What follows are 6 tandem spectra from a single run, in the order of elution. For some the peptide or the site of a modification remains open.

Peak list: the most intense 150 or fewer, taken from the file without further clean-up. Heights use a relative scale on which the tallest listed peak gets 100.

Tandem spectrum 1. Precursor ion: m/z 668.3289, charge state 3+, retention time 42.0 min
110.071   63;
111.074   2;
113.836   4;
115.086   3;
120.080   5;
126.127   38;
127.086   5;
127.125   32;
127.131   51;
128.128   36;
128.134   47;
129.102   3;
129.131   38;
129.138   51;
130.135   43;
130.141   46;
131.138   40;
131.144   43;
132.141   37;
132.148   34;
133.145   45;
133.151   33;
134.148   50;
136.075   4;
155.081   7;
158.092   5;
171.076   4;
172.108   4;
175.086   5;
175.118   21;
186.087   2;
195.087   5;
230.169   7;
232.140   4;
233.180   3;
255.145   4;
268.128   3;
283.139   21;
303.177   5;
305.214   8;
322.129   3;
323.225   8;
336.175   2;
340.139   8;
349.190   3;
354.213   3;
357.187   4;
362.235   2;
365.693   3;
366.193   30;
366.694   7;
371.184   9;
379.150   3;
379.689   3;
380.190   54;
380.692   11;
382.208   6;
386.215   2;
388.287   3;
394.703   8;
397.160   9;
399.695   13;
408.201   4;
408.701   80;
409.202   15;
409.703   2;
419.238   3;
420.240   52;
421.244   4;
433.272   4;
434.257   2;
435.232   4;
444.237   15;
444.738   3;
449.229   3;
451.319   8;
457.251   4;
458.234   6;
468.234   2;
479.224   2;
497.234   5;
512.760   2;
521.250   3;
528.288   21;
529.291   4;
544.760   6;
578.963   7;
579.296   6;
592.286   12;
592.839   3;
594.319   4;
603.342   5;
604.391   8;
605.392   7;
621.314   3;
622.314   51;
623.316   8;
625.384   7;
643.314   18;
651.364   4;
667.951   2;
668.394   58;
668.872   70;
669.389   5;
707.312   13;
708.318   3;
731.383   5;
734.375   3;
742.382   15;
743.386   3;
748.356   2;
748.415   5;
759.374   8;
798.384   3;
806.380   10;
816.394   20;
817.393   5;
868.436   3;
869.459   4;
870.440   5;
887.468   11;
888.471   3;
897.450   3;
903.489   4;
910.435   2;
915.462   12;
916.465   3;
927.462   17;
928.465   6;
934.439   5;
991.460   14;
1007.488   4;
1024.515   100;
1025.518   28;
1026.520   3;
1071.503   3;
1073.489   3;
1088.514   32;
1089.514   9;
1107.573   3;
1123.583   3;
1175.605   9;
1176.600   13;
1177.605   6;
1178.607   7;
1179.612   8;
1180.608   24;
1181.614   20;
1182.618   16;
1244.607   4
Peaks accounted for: 1024.52 -> y11-CH4SO; 408.70 -> b4^2+; 110.07 -> Imm-H; 380.19 -> b3^2+; 420.24 -> b1; 129.14 -> reporter; 127.13 -> reporter; 622.31 -> b2; 134.15 -> reporter; 128.13 -> reporter; 130.14 -> reporter; 133.15 -> reporter; 130.14 -> reporter; 131.14 -> reporter; 131.14 -> reporter; 126.13 -> reporter; 129.13 -> reporter; 132.14 -> reporter; 128.13 -> reporter; 132.15 -> reporter; 133.15 -> reporter; 127.13 -> reporter; 1088.51 -> y11; 1025.52 -> y11-CH4SO iso1; 1180.61 -> y13-CH4SO; 283.14 -> int(PGQ); 528.29 -> y6-CH4SO; 175.12 -> y1; 816.39 -> b4; 1181.61 -> y13-CH4SO iso1; 643.31 -> y7-CH4SO; 927.46 -> y10-CH4SO; 1182.62 -> y13-CH4SO iso2; 409.20 -> b4^2+ iso1; 742.38 -> y8-CH4SO; 991.46 -> y10; 707.31 -> y7; 399.70 -> b4-H2O^2+; 592.29 -> y6; 915.46 -> b5; 887.47 -> a5; 380.69 -> b3^2+ iso1; 806.38 -> y8; 371.18 -> b3-H2O^2+; 1089.51 -> y11 iso1; 397.16 -> int(W[Oxidation]HG); 340.14 -> int(W[Oxidation]H); 305.21 -> whole tag; 759.37 -> b3; 623.32 -> b2 iso1; 155.08 -> int(PG); 458.23 -> b5^2+; 544.76 -> y11^2+; 382.21 -> int(VPGQ); 928.47 -> y10-CH4SO iso1; 303.18 -> y3; 731.38 -> a3; 127.09 -> int(PG-CO); 158.09 -> y1-NH3; 817.39 -> b4 iso1; 195.09 -> int(HG); 934.44 -> y9; 497.23 -> int(PGQVD); 870.44 -> y9-CH4SO; 232.14 -> y2; 529.29 -> y6-CH4SO iso1; 1244.61 -> y13; 457.25 -> y5-CH4SO; 421.24 -> b1 iso1; 594.32 -> a2; 916.47 -> b5 iso1; 1026.52 -> y11-CH4SO iso2; 798.38 -> b4-H2O; 521.25 -> y5; 449.23 -> b5-H2O^2+; 897.45 -> b5-H2O; 743.39 -> y8-CH4SO iso1; 888.47 -> a5 iso1; 1123.58 -> y12-CH4SO; 708.32 -> y7 iso1; 111.07 -> Imm-H iso1; 386.22 -> y4-CH4SO; 409.70 -> b4^2+ iso2; 186.09 -> int(GQ); 512.76 -> y11-CH4SO^2+
Putative IDs:
* [TMTpro]-DW[Oxidation]HGVPGQVDAAM[Oxidation]AGR (prob. 0.75)
* another sequence or form (prob. 0.25)

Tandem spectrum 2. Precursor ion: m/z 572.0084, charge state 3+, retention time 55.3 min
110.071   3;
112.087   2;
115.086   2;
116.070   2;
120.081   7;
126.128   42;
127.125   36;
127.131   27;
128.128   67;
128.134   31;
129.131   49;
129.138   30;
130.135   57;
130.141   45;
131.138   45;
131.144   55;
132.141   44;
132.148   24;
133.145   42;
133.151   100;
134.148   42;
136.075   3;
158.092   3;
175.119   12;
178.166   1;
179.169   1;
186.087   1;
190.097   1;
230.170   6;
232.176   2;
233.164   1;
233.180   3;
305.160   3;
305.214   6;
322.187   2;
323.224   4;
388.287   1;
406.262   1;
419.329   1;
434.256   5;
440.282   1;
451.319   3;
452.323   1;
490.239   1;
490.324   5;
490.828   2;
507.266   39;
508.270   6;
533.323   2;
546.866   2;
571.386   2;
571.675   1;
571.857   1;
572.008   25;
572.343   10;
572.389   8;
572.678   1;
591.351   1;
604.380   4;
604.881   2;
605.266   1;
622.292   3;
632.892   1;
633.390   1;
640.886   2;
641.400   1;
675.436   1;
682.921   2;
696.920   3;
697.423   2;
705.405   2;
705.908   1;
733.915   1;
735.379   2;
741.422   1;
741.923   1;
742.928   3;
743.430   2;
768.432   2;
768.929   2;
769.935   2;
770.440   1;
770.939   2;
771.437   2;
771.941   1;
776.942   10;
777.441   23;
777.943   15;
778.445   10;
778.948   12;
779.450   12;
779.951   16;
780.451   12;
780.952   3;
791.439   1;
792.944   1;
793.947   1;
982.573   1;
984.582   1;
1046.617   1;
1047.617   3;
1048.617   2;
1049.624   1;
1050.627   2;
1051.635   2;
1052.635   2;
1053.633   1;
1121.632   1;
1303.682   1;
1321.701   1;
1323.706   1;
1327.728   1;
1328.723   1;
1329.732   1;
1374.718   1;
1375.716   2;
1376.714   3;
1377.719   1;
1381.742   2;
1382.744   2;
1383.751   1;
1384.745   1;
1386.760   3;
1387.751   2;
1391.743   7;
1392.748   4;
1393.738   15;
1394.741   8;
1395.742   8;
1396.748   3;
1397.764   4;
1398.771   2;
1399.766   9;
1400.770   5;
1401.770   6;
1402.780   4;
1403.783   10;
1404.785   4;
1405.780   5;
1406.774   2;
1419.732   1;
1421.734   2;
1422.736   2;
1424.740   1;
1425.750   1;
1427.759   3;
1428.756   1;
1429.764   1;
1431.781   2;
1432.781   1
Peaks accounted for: no assignments
Putative IDs: unassigned

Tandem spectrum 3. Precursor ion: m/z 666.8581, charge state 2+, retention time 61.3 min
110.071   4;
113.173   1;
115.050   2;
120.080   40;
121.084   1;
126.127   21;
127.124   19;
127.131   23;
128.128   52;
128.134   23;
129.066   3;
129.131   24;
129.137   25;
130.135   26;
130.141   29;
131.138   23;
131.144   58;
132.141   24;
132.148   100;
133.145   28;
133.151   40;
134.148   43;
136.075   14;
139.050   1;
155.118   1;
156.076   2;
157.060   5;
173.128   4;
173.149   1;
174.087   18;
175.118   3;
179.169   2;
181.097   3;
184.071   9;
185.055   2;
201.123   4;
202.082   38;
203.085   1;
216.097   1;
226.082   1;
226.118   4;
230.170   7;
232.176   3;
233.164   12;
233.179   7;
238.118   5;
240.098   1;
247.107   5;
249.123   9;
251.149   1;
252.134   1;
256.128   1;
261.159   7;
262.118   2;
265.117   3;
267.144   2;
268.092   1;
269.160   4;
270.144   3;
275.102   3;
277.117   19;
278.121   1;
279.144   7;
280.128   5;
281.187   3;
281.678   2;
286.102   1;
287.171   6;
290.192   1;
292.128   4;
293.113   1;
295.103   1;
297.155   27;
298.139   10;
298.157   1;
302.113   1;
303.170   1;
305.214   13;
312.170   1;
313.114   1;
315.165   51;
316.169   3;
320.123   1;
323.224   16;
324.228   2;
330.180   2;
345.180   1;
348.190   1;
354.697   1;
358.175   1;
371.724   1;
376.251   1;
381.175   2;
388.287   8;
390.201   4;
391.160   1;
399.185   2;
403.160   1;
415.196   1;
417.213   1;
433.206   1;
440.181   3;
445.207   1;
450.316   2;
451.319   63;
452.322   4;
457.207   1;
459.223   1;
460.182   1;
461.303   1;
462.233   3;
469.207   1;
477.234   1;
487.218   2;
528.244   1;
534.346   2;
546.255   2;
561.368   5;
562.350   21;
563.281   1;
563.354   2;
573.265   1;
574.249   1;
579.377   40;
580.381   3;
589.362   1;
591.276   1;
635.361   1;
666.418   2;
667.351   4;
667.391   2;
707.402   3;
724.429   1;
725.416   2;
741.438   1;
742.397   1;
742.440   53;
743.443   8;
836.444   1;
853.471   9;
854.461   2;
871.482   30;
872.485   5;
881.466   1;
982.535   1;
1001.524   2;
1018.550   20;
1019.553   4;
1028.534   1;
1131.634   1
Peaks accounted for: 132.15 -> reporter; 451.32 -> y1; 131.14 -> reporter; 742.44 -> y3; 128.13 -> reporter; 315.17 -> b3; 134.15 -> reporter; 579.38 -> y2; 120.08 -> Imm-F; 133.15 -> reporter; 202.08 -> b2; 871.48 -> y4; 130.14 -> reporter; 133.15 -> reporter; 297.16 -> b3-H2O; 130.14 -> reporter; 129.14 -> reporter; 132.14 -> reporter; 129.13 -> reporter; 127.13 -> reporter; 128.13 -> reporter; 131.14 -> reporter; 126.13 -> reporter; 562.35 -> y2-NH3; 1018.55 -> y5; 277.12 -> int(FE); 127.12 -> reporter; 174.09 -> a2; 136.08 -> Imm-Y; 305.21 -> whole tag; 233.16 -> int(LF-CO); 298.14 -> b3-NH3; 249.12 -> int(FE-CO); 184.07 -> b2-H2O; 853.47 -> y4-H2O; 743.44 -> y3 iso1; 261.16 -> int(LF); 287.17 -> a3; 561.37 -> y2-H2O; 872.49 -> y4 iso1; 452.32 -> y1 iso1; 390.20 -> int(LFE); 201.12 -> int(SL); 1019.55 -> y5 iso1; 173.13 -> int(SL-CO); 292.13 -> int(YQ); 316.17 -> b3 iso1; 580.38 -> y2 iso1; 275.10 -> int(EY-H2O); 440.18 -> int(FEY); 462.23 -> b4; 265.12 -> int(EY-CO); 854.46 -> y4-NH3; 185.06 -> b2-NH3; 725.42 -> y3-NH3; 330.18 -> int(SLF-H2O); 563.35 -> y2-NH3 iso1; 1001.52 -> y5-NH3; 591.28 -> b5; 477.23 -> int(SLFE); 121.08 -> Imm-F iso1; 293.11 -> int(EY); 298.16 -> b3-H2O iso1; 203.09 -> b2 iso1; 348.19 -> int(SLF); 724.43 -> y3-H2O; 445.21 -> b4-NH3; 574.25 -> b5-NH3; 278.12 -> int(FE) iso1; 563.28 -> a5; 1131.63 -> y6; 573.27 -> b5-H2O
Putative IDs:
* NSLFEYQK[TMTpro] (prob. 0.99)
PTMs: a TMTpro tag on K8
Theoretical neutral mass: 1331.7046 Da
From protein: Fibrinogen alpha chain (FGA, P02671)

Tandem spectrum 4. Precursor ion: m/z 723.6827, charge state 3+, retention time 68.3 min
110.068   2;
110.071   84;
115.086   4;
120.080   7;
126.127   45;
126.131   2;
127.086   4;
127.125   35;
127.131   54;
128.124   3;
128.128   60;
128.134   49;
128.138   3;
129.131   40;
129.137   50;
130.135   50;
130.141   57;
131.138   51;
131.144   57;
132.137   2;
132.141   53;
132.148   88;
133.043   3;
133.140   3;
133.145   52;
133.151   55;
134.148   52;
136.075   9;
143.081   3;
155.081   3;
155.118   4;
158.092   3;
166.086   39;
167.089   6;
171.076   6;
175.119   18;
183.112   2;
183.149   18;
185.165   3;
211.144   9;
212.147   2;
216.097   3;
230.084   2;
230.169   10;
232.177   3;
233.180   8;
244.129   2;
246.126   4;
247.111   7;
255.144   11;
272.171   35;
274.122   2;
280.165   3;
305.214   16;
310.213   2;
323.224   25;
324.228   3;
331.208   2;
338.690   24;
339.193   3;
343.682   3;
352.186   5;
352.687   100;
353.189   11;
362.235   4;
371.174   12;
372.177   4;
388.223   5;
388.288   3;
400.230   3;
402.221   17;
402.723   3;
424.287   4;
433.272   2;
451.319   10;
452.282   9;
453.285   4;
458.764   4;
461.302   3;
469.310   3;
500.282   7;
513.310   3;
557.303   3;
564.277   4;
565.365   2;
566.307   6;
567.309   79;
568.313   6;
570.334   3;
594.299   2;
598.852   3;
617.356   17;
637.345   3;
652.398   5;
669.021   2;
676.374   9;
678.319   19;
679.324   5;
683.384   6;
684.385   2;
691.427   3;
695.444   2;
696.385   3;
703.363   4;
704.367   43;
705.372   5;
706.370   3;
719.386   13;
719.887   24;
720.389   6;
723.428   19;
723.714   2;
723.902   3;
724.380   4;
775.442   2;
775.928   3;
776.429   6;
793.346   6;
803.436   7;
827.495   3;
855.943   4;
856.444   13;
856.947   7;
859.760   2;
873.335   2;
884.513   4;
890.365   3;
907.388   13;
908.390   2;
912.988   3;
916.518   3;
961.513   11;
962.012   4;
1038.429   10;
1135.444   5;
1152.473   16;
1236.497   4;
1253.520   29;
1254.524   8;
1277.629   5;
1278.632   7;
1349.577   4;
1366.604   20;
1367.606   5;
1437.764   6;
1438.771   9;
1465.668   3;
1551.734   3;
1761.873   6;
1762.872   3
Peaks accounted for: 352.69 -> b3^2+; 132.15 -> reporter; 110.07 -> Imm-H; 567.31 -> b2; 128.13 -> reporter; 131.14 -> reporter; 130.14 -> reporter; 133.15 -> reporter; 127.13 -> reporter; 132.14 -> reporter; 134.15 -> reporter; 133.15 -> reporter; 131.14 -> reporter; 130.14 -> reporter; 129.14 -> reporter; 128.13 -> reporter; 126.13 -> reporter; 704.37 -> b3; 129.13 -> reporter; 127.13 -> reporter; 272.17 -> y2; 1253.52 -> y10; 1366.60 -> y11; 678.32 -> y5; 175.12 -> y1; 402.22 -> b4^2+; 1152.47 -> y9; 305.21 -> whole tag; 907.39 -> y7; 255.14 -> y2-NH3; 353.19 -> b3^2+ iso1; 1038.43 -> y8; 136.08 -> Imm-Y; 452.28 -> b1; 676.37 -> a3; 1254.52 -> y10 iso1; 803.44 -> b4; 500.28 -> b6-H2O^2+; 120.08 -> Imm-F; 793.35 -> y6; 566.31 -> b7^2+; 568.31 -> b2 iso1; 705.37 -> b3 iso1; 679.32 -> y5 iso1; 1135.44 -> y9-NH3; 1367.61 -> y11 iso1; 564.28 -> y4; 458.76 -> b5^2+; 453.29 -> b1 iso1; 424.29 -> a1; 1349.58 -> y11-NH3; 1236.50 -> y10-NH3; 402.72 -> b4^2+ iso1; 706.37 -> b3 iso2; 557.30 -> b7-H2O^2+; 890.37 -> y7-NH3; 343.68 -> b3-H2O^2+; 128.14 -> reporter; 128.12 -> reporter; 1465.67 -> y12; 133.14 -> reporter; 916.52 -> b5; 216.10 -> int(TN); 158.09 -> y1-NH3; 132.14 -> reporter; 908.39 -> y7 iso1; 775.44 -> a4; 126.13 -> reporter
Putative IDs:
* [TMTpro]-FDHVITNMNN[Deamidated]NYEPR (prob. 0.98)
PTMs: a TMTpro tag on the N-terminus and deamidation on N10
Theoretical neutral mass: 2168.0281 Da
From protein: Complement C1q subcomponent subunit B (C1QB, P02746)

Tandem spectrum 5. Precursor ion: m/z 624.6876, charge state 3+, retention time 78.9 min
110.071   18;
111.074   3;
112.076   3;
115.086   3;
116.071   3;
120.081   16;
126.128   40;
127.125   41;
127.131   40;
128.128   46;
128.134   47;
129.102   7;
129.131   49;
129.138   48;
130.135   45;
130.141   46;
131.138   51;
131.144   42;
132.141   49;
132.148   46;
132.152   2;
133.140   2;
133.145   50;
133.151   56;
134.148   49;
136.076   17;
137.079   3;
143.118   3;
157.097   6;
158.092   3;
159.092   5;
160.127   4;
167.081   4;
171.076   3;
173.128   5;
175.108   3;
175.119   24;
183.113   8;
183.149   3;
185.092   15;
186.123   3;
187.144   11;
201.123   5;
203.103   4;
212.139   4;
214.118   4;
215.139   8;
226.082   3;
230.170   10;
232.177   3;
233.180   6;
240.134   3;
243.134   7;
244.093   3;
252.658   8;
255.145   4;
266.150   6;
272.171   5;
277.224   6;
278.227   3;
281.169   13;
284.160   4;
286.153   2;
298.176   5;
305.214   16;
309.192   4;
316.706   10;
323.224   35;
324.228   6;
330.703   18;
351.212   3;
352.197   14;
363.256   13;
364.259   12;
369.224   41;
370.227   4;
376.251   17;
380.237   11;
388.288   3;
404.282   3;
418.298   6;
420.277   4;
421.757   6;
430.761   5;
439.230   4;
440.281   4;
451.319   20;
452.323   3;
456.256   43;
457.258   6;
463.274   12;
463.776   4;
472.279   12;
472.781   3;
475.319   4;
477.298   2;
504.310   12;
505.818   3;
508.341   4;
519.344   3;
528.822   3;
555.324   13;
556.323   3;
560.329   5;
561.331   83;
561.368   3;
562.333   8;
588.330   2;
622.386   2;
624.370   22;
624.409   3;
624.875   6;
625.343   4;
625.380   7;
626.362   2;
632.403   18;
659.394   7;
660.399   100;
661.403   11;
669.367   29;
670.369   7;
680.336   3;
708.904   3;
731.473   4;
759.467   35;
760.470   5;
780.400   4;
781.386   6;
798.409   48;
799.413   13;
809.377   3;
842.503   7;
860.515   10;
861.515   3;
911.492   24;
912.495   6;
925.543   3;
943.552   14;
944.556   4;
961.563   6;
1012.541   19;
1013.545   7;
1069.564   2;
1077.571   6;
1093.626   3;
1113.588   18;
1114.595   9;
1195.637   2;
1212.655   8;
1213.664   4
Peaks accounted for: 660.40 -> b4; 561.33 -> b3; 133.15 -> reporter; 131.14 -> reporter; 133.15 -> reporter; 129.13 -> reporter; 134.15 -> reporter; 132.14 -> reporter; 798.41 -> y7; 129.14 -> reporter; 128.13 -> reporter; 130.14 -> reporter; 132.15 -> reporter; 128.13 -> reporter; 130.14 -> reporter; 456.26 -> y4; 131.14 -> reporter; 127.13 -> reporter; 369.22 -> y3; 126.13 -> reporter; 127.13 -> reporter; 759.47 -> b5; 669.37 -> y6; 911.49 -> y8; 175.12 -> y1; 1012.54 -> y9; 1113.59 -> y10; 632.40 -> a4; 376.25 -> b1; 305.21 -> whole tag; 185.09 -> int(SP); 352.20 -> y3-NH3; 943.55 -> b7-H2O; 799.41 -> y7 iso1; 555.32 -> y5; 504.31 -> b2; 661.40 -> b4 iso1; 187.14 -> int(TL-CO); 860.52 -> b6; 1114.60 -> y10 iso1; 562.33 -> b3 iso1; 1212.66 -> y11; 183.11 -> int(VT-H2O); 215.14 -> int(TL); 842.50 -> b6-H2O; 670.37 -> y6 iso1; 129.10 -> int(GV-CO); 1013.55 -> y9 iso1; 243.13 -> int(LE); 266.15 -> int(VSP-H2O); 457.26 -> y4 iso1; 912.50 -> y8 iso1; 781.39 -> y7-NH3; 961.56 -> b7; 157.10 -> int(GV); 272.17 -> y2; 201.12 -> int(VT); 760.47 -> b5 iso1; 173.13 -> int(VT-CO); 167.08 -> int(SP-H2O); 255.15 -> y2-NH3; 203.10 -> int(TT); 439.23 -> y4-NH3; 370.23 -> y3 iso1; 731.47 -> a5; 944.56 -> b7-H2O iso1; 1213.66 -> y11 iso1; 284.16 -> int(VSP); 214.12 -> int(NV); 780.40 -> y7-H2O; 186.12 -> int(NV-CO); 226.08 -> int(EN-H2O); 175.11 -> int(TT-CO); 244.09 -> int(EN); 351.21 -> y3-H2O; 556.32 -> y5 iso1; 861.52 -> b6 iso1; 158.09 -> y1-NH3; 1195.64 -> y11-NH3; 133.14 -> reporter; 132.15 -> reporter
Putative IDs:
* [TMTpro]-AQGVVTTLENVSPPR (prob. 0.99)
PTMs: a TMTpro tag on the N-terminus
Theoretical neutral mass: 1871.0437 Da
From protein: Fibronectin (FN1, P02751)

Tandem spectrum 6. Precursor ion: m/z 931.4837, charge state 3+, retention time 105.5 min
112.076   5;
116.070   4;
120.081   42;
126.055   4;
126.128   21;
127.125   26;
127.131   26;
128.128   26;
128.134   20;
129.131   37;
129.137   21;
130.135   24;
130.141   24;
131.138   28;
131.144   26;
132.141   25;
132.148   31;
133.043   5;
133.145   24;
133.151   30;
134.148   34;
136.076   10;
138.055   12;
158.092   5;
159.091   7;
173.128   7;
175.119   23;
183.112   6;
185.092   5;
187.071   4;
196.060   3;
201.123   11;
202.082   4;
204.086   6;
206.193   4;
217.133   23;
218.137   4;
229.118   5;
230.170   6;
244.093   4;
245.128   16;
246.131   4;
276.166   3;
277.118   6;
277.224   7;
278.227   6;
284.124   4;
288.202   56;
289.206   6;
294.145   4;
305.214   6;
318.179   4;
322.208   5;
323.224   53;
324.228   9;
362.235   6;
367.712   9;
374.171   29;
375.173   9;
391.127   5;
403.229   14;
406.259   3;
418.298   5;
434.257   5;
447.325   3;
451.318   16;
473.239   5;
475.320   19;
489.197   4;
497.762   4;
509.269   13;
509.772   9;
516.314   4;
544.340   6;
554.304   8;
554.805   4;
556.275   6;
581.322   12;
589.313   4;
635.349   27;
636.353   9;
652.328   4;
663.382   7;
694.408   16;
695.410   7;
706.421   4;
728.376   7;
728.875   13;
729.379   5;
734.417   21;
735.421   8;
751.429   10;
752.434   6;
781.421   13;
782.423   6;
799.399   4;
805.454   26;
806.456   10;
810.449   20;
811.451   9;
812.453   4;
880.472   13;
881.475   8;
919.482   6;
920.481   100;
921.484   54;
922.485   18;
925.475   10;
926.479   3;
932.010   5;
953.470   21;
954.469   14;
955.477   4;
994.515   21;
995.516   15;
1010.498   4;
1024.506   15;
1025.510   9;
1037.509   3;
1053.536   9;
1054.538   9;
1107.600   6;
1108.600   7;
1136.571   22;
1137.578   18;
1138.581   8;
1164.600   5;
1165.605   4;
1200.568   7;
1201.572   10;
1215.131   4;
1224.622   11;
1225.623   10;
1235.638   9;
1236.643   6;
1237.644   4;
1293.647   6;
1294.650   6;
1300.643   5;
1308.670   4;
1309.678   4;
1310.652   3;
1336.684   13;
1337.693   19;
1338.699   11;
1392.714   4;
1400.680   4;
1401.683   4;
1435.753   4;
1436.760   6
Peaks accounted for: 120.08 -> Imm-F; 129.13 -> reporter; 134.15 -> reporter; 132.15 -> reporter; 133.15 -> reporter; 131.14 -> reporter; 127.13 -> reporter; 131.14 -> reporter; 127.13 -> reporter; 128.13 -> reporter; 132.14 -> reporter; 130.14 -> reporter; 133.15 -> reporter; 130.14 -> reporter; 175.12 -> y1; 994.52 -> b6; 953.47 -> y8; 129.14 -> reporter; 126.13 -> reporter; 128.13 -> reporter; 1337.69 -> y12; 694.41 -> b3; 995.52 -> b6 iso1; 1024.51 -> y9; 954.47 -> y8 iso1; 880.47 -> b5; 781.42 -> y6; 581.32 -> b2; 1224.62 -> y11; 1338.70 -> y12 iso1; 136.08 -> Imm-Y; 751.43 -> b4; 1225.62 -> y11 iso1; 925.48 -> prec-H2O^3+; 1025.51 -> y9 iso1; 881.48 -> b5 iso1; 695.41 -> b3 iso1; 1108.60 -> b7 iso1; 1107.60 -> b7; 305.21 -> whole tag; 782.42 -> y6 iso1; 752.43 -> b4 iso1; 158.09 -> y1-NH3; 434.26 -> b1; 318.18 -> int(FLG); 955.48 -> y8 iso2; 1308.67 -> b9; 1309.68 -> b9 iso1; 244.09 -> int(AGN[Deamidated]); 276.17 -> y2; 406.26 -> a1
Putative IDs:
* [TMTpro]-EFLGENISNFLSLAGN[Deamidated]TYQLTR (prob. 0.98)
PTMs: a TMTpro tag on the N-terminus and deamidation on N16
Theoretical neutral mass: 2791.4353 Da
From protein: Apolipoprotein L1 (APOL1, O14791)

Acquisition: Material from Homo sapiens was analysed. Peptides were generated by digestion with trypsin. Note that the data were acquired on Orbitrap Exploris 480 with HCD fragmentation.